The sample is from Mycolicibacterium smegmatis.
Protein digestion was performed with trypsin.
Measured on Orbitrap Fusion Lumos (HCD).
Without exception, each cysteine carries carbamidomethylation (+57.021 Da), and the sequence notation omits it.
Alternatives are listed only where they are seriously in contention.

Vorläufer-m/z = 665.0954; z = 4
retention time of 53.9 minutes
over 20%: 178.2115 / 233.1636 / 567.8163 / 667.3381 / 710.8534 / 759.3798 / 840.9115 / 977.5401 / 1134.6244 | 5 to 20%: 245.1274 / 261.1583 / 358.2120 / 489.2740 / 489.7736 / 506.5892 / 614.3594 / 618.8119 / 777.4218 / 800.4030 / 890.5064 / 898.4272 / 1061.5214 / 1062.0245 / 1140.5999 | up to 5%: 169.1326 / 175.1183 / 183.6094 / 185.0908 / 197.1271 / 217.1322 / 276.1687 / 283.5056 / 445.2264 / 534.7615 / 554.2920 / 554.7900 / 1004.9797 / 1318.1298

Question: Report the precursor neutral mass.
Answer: It comes to 2656.352 Da, via (m/z − 1.00728) × 4.

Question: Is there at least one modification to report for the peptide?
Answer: No, none.

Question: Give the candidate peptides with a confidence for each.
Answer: FLFKLNVDYPSPEEEREIIYR, confident, 99%

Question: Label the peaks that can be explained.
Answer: y1 at 175.1183, internal-PS at 185.0908, a2 at 233.1636, b2 at 261.1583, internal-FK at 276.1687, y10 3+ at 445.2264, b8 2+ at 489.2740, y7 2+ at 489.7736, y12 3+ at 506.5892, y8 2+ at 554.2920, y8 2+ iso1 at 554.7900, y9 2+ at 618.8119, y10 2+ at 667.3381, y11 2+ at 710.8534, y12 2+ at 759.3798, y13 2+ at 840.9115, y14 2+ at 898.4272, b8 at 977.5401, y16 2+ at 1004.9797, y17 2+ at 1061.5214, y17 2+ iso1 at 1062.0245, b9 at 1140.5999